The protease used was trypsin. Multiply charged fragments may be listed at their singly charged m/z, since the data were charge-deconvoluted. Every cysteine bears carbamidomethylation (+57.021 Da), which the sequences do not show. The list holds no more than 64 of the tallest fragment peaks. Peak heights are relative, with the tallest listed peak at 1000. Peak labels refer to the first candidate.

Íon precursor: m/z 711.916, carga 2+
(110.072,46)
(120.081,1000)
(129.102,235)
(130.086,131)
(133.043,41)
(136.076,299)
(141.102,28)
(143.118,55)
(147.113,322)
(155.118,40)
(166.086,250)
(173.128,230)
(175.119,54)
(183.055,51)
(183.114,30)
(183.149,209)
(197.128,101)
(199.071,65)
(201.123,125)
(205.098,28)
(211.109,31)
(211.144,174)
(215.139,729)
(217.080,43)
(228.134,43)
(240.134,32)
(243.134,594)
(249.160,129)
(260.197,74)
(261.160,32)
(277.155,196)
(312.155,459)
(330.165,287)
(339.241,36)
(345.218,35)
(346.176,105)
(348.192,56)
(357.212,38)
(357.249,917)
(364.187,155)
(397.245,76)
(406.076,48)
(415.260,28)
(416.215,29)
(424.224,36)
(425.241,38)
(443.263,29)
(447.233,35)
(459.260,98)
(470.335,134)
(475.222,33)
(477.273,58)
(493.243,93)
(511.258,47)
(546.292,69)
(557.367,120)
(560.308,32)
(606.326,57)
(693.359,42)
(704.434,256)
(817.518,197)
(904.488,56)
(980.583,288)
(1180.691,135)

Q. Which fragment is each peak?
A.
y1	147.113
y2	260.197
y3	357.249
y4	470.335
y5	557.367
y6	704.434
y7	817.518
y8	980.583
y10	1180.691
b2	243.134
b3	330.165
y1-H2O	129.102
y1-NH3	130.086
y3-H2O	339.241
b3-H2O	312.155
b4-H2O	425.241
a2	215.139
int SI-CO	173.128
int SI-H2O	183.114
int LP-CO	183.149
int ES-H2O	199.071
int SI	201.123
int LP	211.144
int ES	217.080
int IY-CO	249.160
int LF	261.160
int IY	277.155
int SIY-H2O	346.176
int LFS	348.192
int SIY	364.187
int YLF	424.224
int SIYL	477.273
int YLFS	511.258
Imm-F	120.081
Imm-Y	136.076

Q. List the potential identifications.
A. LESIYLFSLPIK
Match confidence: very strong

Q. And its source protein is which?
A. Small ribosomal subunit protein uS5 (LOC118263612, Q8I865, Spodoptera frugiperda), residues 68 to 79.

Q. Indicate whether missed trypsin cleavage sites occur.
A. There are none.